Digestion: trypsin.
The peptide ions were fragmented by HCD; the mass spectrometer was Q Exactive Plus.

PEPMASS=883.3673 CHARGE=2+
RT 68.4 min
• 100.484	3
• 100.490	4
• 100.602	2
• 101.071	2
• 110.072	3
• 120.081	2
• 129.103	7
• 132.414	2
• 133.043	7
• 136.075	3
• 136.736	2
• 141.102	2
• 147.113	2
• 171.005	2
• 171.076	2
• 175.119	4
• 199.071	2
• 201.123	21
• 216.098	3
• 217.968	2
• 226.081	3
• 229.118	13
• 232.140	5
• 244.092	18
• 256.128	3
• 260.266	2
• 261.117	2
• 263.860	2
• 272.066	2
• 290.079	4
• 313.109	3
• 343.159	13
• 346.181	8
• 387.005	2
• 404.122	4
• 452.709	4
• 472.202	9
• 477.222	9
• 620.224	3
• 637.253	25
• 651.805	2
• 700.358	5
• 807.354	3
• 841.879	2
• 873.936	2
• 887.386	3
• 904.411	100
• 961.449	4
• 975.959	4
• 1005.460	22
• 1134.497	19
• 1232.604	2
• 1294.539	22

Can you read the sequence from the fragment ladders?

A neutral mass of 1764.720 Da follows from the precursor at m/z 883.3673 with charge 2+.

Here is the y series, read from the C-terminus and starting from water plus a proton (19.018):
y1 175.119: +156.101 = R
y2 232.140: +57.021 = G
y3 346.181: +114.041 = N
y4 477.222: +131.041 = M
y5 637.253: +160.031 = C(+57.02)
y7 807.354: +170.101 = possibly A + V, or G + L/I (order not shown)
y8 904.411: +97.057 = P
y9 1005.460: +101.049 = T
y10 1134.497: +129.037 = E
y11 1294.539: +160.042 = C(+57.02)
Subtract the last y ion from the whole peptide (MH+): 471.19 = a stretch of undetermined residues

Start at 1.007 (a proton) and follow the b series from the N-terminus:
b2 229.118: +228.111 = possibly D + L/I, or E + V, or M + P (order not shown)
b3 343.159: +114.041 = N
b4 472.202: +129.043 = E

Result: <228.111>NEC(+57.02)ETP<170.101>C(+57.02)MNGR, incomplete where a mass is shown.

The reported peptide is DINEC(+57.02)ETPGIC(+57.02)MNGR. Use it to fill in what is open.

Gap 228.111 -> DI (228.111)
Gap 170.101 -> GI (170.106)
Total: 1764.723 Da calculated, 1764.720 Da from the precursor.

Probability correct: 99%
Ion assignments:
- y8+, 904.411
- y5+, 637.253
- y9+, 1005.460
- y11+, 1294.539
- a2+, 201.123
- y10+, 1134.497
- internal NE, 244.092
- b2+, 229.118
- b3+, 343.159
- b4+, 472.202
- y4+, 477.222
- y3+, 346.181
- Imm-C(cam), 133.043
- y2+, 232.140
- y1+, 175.119
- internal NEC(+57.02), 404.122
- internal EC(+57.02), 290.079
- y8++, 452.709
- internal NE-H2O, 226.081
- internal TPG, 256.128
- y7+, 807.354
- y8-NH3+, 887.386
- internal NE-CO, 216.098
- y5-NH3+, 620.224